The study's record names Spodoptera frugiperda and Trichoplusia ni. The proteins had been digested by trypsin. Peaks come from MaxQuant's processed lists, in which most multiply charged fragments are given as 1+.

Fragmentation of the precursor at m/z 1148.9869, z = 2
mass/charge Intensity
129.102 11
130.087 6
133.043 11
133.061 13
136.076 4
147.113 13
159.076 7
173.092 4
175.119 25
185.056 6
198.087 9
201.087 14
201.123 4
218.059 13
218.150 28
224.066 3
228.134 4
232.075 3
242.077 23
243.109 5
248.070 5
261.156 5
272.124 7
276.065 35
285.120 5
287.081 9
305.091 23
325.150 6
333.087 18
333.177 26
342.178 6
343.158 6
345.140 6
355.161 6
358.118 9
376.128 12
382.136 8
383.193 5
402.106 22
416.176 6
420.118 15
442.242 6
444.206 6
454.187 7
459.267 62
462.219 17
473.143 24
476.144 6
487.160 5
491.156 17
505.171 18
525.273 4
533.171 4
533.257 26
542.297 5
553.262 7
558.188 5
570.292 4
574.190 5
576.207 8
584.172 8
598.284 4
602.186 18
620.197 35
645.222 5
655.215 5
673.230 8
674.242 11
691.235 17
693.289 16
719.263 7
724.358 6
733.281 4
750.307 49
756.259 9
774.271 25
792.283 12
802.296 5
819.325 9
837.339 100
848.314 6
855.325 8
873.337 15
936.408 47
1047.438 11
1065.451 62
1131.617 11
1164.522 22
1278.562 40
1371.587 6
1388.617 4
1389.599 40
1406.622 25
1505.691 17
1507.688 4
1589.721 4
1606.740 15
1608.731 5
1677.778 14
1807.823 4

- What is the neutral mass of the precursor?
  In daltons, 2295.959, from (m/z − 1.00728) × 2.

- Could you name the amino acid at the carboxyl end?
  K = lysine.

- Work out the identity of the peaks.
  {"y1": 147.113, "y2": 218.150, "y3": 333.177, "y4": 462.219, "y5": 533.257, "y6": 693.289, "y7": 750.307, "y8": 837.339, "y9": 936.408, "y10": 1065.451, "y11": 1164.522, "y12": 1278.562, "y13": 1406.622, "y14": 1505.691, "y15": 1606.740, "y16": 1677.778, "b2": 276.065, "b3": 333.087, "b4": 420.118, "b5": 491.156, "b6": 620.197, "b7": 691.235, "b8": 792.283, "y1-H2O": 129.102, "y1-NH3": 130.087, "y2-NH3": 201.123, "y4-H2O": 444.206, "y7-NH3": 733.281, "y8-H2O": 819.325, "y10-H2O": 1047.438, "y13-H2O": 1388.617, "y13-NH3": 1389.599, "y15-NH3": 1589.721, "b4-H2O": 402.106, "b5-H2O": 473.143, "b6-H2O": 602.186, "b7-H2O": 673.230, "b8-H2O": 774.271, "b9-H2O": 873.337, "a2": 248.070, "a3": 305.091, "internal SA": 159.076, "internal AT": 173.092, "internal AE": 201.087, "internal C[+57.0215]G": 218.059, "internal VQ": 228.134, "internal C[+57.0215]A": 232.075, "internal QN": 243.109, "internal AEA": 272.124, "internal NVE-H2O": 325.150, "internal VQN": 342.178, "internal NVE": 343.158, "internal GSAE": 345.140, "internal C[+57.0215]GSA": 376.128, "internal C[+57.0215]AED": 476.144, "imm(C(cam))": 133.043}

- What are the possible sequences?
  DC[+57.0215]GSAEATVQNVEVSGC[+57.0215]AEDAK (99%)

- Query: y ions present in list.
  y1, y2, y3, y4, y5, y6, y7, y8, y9, y10, y11, y12, y13, y14, y15 and y16.